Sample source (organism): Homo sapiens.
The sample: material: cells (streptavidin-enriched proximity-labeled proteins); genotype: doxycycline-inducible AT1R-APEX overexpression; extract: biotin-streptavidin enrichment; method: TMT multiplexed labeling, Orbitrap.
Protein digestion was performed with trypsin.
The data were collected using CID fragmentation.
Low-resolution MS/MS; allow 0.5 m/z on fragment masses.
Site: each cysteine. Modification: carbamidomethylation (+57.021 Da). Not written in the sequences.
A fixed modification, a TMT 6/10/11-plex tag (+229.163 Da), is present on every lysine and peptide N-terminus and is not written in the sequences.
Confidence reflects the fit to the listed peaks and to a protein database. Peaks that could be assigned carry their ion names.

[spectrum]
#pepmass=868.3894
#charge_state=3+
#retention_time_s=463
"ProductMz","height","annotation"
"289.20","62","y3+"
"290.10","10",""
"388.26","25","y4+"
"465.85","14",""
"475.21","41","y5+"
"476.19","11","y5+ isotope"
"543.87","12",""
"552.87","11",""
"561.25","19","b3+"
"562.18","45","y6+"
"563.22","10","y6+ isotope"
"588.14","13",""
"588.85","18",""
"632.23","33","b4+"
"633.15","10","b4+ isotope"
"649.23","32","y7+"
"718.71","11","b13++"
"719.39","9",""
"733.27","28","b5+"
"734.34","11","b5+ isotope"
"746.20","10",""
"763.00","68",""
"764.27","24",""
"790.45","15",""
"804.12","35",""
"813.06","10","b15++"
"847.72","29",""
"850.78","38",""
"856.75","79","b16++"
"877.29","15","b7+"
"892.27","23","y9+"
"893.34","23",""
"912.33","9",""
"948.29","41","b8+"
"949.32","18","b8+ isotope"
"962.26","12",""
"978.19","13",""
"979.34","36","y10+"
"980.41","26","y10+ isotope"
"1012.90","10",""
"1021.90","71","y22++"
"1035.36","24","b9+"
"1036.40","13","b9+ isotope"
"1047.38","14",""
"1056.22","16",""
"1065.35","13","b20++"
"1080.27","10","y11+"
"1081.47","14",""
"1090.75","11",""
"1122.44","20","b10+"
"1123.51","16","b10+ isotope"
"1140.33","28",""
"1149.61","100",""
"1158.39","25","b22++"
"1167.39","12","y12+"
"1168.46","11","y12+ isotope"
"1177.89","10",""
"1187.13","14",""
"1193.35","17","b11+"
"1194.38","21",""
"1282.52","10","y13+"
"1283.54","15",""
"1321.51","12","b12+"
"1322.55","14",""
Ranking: {"DSEATGSASSAQDSTSENSSSVGGR": "99%"}
PTMs: only the fixed ones | Monoisotopic mass: 2602.1429 Da | Cleavages seen: 18 of 24 | Protein: Kinesin-like protein KIF26B (KIF26B, Q2KJY2) | Organism: Homo sapiens | Precursor neutral mass: 2602.146 Da | Order taken from the database: D1-E3, G6-S7, E17-N18, G23-R25